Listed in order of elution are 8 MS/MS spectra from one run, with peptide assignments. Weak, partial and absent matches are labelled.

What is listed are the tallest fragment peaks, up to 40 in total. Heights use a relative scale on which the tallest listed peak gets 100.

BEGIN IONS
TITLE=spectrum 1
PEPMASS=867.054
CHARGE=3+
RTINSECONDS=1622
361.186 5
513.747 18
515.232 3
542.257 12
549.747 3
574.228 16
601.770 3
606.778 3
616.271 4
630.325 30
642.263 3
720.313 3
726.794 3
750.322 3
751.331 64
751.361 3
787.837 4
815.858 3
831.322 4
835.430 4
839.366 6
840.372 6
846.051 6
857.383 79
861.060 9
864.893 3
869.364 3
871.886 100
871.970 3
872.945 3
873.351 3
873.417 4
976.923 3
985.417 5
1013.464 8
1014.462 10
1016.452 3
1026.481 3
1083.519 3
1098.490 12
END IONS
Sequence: NGPM[+15.9949]GTP[+15.9949]GIP[+15.9949]GAP[+15.9949]GTM[+15.9949]GPP[+15.9949]GEP[+15.9949]GVEGR
Certainty: 35%
Runners-up: something else (65%)
Fragment assignments:
361.186 y3
513.747 y10++
542.257 y11++
574.228 b6
606.778 y12-H2O++
630.325 y6
751.331 y15++
839.366 b9-H2O
840.372 b9-H2O iso1
857.383 b9
861.060 precursor-H2O+++
871.886 y18++
1013.464 y21++
1026.481 y10
1083.519 y11
1098.490 b12

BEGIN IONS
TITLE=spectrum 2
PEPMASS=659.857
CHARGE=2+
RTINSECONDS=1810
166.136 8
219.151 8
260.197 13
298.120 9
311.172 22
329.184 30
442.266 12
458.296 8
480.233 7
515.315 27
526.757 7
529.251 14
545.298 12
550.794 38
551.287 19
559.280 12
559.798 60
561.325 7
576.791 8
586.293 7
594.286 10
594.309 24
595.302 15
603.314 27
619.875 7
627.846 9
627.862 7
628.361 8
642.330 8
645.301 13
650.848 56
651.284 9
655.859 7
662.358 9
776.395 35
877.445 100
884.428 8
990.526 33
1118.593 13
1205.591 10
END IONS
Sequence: ISQLTNM[+15.9949]GPTKL
Certainty: 99%
Runners-up: nothing close
Mods: oxidation on M7
Source protein: Fibrinogen beta chain (FGB, P02676)
Fragment assignments:
260.197 y2
311.172 b3-H2O
329.184 b3
442.266 b4
458.296 y4
515.315 y5
550.794 y10-H2O++
551.287 y10-NH3++
559.798 y10++
594.309 b11++
603.314 y11++
650.848 precursor-H2O++
662.358 y6
776.395 y7
877.445 y8
990.526 y9
1118.593 y10

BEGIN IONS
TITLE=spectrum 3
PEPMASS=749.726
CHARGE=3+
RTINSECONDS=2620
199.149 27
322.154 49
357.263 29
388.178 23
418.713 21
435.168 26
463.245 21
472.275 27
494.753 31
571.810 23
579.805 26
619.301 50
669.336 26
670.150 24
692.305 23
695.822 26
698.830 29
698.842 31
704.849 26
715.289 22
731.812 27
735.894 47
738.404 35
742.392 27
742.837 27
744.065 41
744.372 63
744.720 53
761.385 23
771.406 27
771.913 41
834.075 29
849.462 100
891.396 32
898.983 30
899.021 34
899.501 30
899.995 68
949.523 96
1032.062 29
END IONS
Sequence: WYTVGVAGNAIKKEEQ[+0.9840]DPLK
Certainty: 25%
Runners-up: WYTVGVAGN[+0.9840]AIKKEEQDPLK (20%); something else (55%)
Localization is not certain.
Fragment assignments (top candidate):
322.154 a2
472.275 y4
735.894 y13++
744.065 precursor-NH3+++
771.406 y14++
771.913 y14++ iso1
849.462 y16++
898.983 y17++
949.523 y18++

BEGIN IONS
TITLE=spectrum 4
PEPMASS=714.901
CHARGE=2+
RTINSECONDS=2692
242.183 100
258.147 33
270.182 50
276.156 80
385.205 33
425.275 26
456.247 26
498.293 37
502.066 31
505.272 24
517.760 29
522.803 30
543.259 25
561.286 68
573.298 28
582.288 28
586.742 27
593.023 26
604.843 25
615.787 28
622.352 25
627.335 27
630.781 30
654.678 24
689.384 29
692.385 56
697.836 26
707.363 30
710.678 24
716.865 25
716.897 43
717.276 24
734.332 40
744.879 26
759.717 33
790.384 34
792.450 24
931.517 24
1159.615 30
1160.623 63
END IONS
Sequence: [+57.0215]-VLDLELKGDIEK
Certainty: 70%
Runners-up: something else (30%)
Fragment assignments:
242.183 a2
258.147 y2-H2O
270.182 b2
276.156 y2
385.205 b3
498.293 b4
522.803 y9++
561.286 y5
627.335 b5
689.384 y6
931.517 y8
1159.615 y10

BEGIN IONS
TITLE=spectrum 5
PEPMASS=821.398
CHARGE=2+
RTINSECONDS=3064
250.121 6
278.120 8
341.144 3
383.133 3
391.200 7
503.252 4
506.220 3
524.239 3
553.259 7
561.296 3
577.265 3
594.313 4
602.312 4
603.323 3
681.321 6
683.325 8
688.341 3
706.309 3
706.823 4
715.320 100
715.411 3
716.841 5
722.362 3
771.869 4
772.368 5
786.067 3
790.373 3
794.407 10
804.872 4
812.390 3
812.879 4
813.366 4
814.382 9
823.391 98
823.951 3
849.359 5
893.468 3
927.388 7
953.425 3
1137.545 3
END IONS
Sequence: VLPEYLSNW[+15.9949]TM[+15.9949]EK
Certainty: 35%
Runners-up: something else (65%)
Fragment assignments:
503.252 internal-LPEY
506.220 y4-H2O
524.239 y4
602.312 b5
683.325 y11-CH4SO++
706.309 y11-H2O++
715.320 y11++
715.411 b6
771.869 y12++
772.368 y12++ iso1
812.390 precursor-H2O++
812.879 precursor-NH3++
927.388 y7

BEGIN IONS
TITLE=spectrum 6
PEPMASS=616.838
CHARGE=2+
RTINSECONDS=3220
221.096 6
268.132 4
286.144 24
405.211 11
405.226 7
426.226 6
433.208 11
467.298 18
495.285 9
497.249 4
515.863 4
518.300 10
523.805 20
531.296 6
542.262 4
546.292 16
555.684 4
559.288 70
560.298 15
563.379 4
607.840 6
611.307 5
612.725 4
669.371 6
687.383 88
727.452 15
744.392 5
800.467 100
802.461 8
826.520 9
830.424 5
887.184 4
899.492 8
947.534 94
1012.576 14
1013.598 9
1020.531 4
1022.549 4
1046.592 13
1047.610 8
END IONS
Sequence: GEVFIKPQLW[+15.9949]
Certainty: 90%
Runners-up: nothing close
Mods: oxidation on W10
Source protein: Pentraxin family member (CRP, C4T8B4)
Fragment assignments:
268.132 b3-H2O
405.211 a4
433.208 b4
467.298 internal-IKPQ
518.300 a5
523.805 y8++
542.262 y4-NH3
546.292 b5
559.288 y4
687.383 y5
800.467 y6
899.492 b8
947.534 y7
1012.576 b9

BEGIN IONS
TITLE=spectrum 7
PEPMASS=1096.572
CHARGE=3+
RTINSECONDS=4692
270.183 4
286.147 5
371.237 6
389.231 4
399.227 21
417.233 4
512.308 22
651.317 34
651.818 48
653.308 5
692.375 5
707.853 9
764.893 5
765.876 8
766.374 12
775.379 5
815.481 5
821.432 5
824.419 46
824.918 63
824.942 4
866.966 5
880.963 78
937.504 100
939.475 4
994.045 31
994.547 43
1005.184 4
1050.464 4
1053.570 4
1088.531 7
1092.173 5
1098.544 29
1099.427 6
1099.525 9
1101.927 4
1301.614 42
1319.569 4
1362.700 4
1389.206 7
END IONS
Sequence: [+57.0215]-VLELPYEGKDLSM[+15.9949]VILLPDDIQDEATGLK
Certainty: 30%
Runners-up: something else (70%)
Fragment assignments:
270.183 b2
399.227 b3
512.308 b4
651.317 y12++
651.818 y12++ iso1
707.853 y13++
765.876 b13-H2O++
766.374 b13-NH3++
824.419 b14++
824.918 b14++ iso1
880.963 b15++
937.504 b16++
994.045 b17++
994.547 b17++ iso1
1301.614 y12

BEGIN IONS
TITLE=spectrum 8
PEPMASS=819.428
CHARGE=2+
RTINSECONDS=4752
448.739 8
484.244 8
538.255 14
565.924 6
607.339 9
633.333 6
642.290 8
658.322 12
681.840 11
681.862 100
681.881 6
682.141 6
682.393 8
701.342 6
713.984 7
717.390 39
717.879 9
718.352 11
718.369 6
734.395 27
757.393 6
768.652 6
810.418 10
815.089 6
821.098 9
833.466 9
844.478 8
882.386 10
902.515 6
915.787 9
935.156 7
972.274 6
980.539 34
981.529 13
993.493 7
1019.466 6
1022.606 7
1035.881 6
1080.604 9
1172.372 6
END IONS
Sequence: GFAPADVFVQW[+3.9949]LQR
Certainty: 35%
Runners-up: something else (65%)
Fragment assignments:
633.333 y10++
658.322 b7
681.862 y11++
717.390 y12++
734.395 y5
810.418 precursor-H2O++
833.466 y6
980.539 y7

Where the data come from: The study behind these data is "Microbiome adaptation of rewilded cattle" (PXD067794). The sample was sourced from Bos taurus. The sample: material: feces; setting: rewilded free-ranging herd, forest and coastal foraging; extract: microbial cell protein, in-gel tryptic digest. The proteins had been digested by trypsin. The mass spectrometer was timsTOF Pro.